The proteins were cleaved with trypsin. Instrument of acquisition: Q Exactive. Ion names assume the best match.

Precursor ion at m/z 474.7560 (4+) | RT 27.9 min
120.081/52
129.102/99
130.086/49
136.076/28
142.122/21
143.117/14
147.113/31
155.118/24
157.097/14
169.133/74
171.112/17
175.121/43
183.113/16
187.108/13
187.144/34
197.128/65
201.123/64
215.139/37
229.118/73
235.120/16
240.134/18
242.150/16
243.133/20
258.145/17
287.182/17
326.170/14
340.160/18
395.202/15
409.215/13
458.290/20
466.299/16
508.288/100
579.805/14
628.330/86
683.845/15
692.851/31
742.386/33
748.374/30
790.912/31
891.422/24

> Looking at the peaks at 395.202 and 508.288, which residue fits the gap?
The residue mass of leucine or isoleucine (L/I) is 113.084, which matches the gap of 113.086.

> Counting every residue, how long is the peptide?
Residues: 16.

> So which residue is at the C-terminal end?
R, arginine.

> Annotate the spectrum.
175.121 = y1 | 395.202 = y3 | 508.288 = y4 | 579.805 = y9 2+ | 628.330 = y10 2+ | 692.851 = y11 2+ | 742.386 = y12 2+ | 790.912 = y13 2+ | 215.139 = b2 | 683.845 = y11-H2O 2+ | 197.128 = b2-H2O | 187.144 = a2 | 326.170 = int PVE | 748.374 = int PHRLED | 136.076 = immonium Y

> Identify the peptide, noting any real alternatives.
1. ITTPVEPHRLEDIGYR	0.99